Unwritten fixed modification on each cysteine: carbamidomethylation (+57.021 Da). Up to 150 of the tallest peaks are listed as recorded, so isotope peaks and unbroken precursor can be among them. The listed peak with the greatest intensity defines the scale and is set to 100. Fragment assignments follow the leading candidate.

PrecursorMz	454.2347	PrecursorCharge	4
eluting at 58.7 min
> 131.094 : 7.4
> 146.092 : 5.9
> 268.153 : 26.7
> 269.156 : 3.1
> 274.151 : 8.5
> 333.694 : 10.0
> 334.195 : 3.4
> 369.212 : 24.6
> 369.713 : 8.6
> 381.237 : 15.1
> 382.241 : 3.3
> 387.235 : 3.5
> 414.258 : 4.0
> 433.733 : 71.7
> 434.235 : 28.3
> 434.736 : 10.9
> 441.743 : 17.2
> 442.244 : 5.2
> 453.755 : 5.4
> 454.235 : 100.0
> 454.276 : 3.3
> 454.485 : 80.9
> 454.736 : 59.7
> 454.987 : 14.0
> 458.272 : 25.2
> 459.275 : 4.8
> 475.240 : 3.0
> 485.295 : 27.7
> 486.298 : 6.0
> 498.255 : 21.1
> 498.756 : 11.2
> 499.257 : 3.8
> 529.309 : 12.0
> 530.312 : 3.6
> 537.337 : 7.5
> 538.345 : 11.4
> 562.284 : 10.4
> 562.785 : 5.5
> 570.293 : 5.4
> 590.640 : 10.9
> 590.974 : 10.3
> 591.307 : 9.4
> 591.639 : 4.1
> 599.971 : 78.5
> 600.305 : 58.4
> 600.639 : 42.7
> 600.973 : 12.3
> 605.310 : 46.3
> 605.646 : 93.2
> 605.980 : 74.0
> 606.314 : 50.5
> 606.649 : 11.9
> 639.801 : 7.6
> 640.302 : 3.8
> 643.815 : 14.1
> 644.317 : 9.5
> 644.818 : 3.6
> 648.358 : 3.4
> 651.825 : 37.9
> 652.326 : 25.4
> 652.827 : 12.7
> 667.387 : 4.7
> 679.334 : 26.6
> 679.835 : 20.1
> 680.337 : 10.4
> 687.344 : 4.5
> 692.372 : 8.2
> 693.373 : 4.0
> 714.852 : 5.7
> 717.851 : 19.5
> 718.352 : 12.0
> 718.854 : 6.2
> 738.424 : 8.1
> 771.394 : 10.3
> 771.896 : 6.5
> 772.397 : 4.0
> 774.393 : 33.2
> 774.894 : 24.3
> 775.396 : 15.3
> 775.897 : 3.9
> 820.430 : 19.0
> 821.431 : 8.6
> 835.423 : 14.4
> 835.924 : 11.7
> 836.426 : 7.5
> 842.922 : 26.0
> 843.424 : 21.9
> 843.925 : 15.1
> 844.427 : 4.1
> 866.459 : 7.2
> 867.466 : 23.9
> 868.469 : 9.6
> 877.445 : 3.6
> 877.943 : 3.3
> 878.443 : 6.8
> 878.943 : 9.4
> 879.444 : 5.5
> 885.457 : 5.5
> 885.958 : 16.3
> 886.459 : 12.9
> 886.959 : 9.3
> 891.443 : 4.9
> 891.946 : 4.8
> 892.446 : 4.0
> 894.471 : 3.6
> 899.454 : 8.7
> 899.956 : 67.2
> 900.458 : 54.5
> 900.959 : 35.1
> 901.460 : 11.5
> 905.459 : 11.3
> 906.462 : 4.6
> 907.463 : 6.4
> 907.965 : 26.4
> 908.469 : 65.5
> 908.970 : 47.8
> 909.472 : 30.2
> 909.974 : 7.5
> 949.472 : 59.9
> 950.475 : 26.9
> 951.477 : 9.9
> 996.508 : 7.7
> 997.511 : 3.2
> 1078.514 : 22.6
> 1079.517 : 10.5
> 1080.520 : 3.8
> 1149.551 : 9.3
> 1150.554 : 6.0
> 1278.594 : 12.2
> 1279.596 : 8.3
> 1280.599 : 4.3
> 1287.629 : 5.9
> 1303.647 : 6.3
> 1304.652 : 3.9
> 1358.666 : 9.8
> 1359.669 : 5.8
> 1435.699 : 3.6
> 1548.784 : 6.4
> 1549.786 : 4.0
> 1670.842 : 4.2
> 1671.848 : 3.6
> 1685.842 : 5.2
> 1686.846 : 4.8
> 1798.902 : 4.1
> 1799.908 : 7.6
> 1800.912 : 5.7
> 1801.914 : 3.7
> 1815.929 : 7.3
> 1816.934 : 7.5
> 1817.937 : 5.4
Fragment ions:
ion	m/z
z1	131.094
z2	268.153
z3	381.237
z4	537.337
z5++	333.694
z6++	369.212
z7	866.459
z7++	433.733
z8++	498.255
z9++	562.284
z10++	643.815
z11++	679.334
z12++	714.852
z13++	771.394
z14++	835.423
c1	146.092
c2	274.151
c3	387.235
c4	458.272
c5	529.309
c6	692.372
c7	820.430
c8	949.472
c9	1078.514
c10	1149.551
c11	1278.594
c12++	717.851
c13++	774.393
c14++	842.922
z4+H	538.345
z5+H	667.387
z6+H	738.424
z7+H	867.466
z8+H	996.508
z10+H	1287.629
z11+H	1358.666
z14+H	1670.842
precursor++++	454.235
precursor+++	605.310
precursor++	907.463
z2 iso1	269.156
z5++ iso1	334.195
z6++ iso1	369.713
z3 iso1	382.241
z7++ iso1	434.235
z7++ iso2	434.736
precursor++++ iso1	454.485
precursor++++ iso2	454.736
precursor++++ iso3	454.987
c4 iso1	459.275
z8++ iso1	498.756
z8++ iso2	499.257
c5 iso1	530.312
z9++ iso1	562.785
precursor+++ iso1	605.646
precursor+++ iso2	605.980
precursor+++ iso3	606.314
z10++ iso1	644.317
z10++ iso2	644.818
z11++ iso1	679.835
z11++ iso2	680.337
c6 iso1	693.373
c12++ iso1	718.352
c12++ iso2	718.854
z13++ iso1	771.896
z13++ iso2	772.397
c13++ iso1	774.894
c13++ iso2	775.396
c13++ iso3	775.897
c7 iso1	821.431
z14++ iso1	835.924
z14++ iso2	836.426
c14++ iso1	843.424
c14++ iso2	843.925
c14++ iso3	844.427
z7+H iso1	868.469
c8 iso1	950.475
c8 iso2	951.477
z8+H iso1	997.511
c9 iso1	1079.517
c9 iso2	1080.520
c10 iso1	1150.554
c11 iso1	1279.596
c11 iso2	1280.599
z11+H iso1	1359.669
z14+H iso1	1671.848
Plausible peptides:
#1 QQLAAYQEEAERLHK | 0.99
PTMs: none; Chemical formula: C78H124N24O26; Calculated mass: 1812.9119 Da; Share of listed intensity explained: 61%; Bonds covered: 14 of 14; Protein match: Homer protein homolog 1 (Homer1, Q9Z2Y3); Residues: 225-239; Protein's organism: Mus musculus; Order taken from the database: none

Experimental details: The sample was taken from Mus musculus. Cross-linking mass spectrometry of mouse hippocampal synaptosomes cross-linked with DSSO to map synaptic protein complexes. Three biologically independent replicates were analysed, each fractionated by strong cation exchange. Sample details: material: hippocampal synaptosomes; treatment: DSSO cross-linking. Proteolytic enzyme: trypsin. Instrument = LTQ Orbitrap; fragmentation = ETD.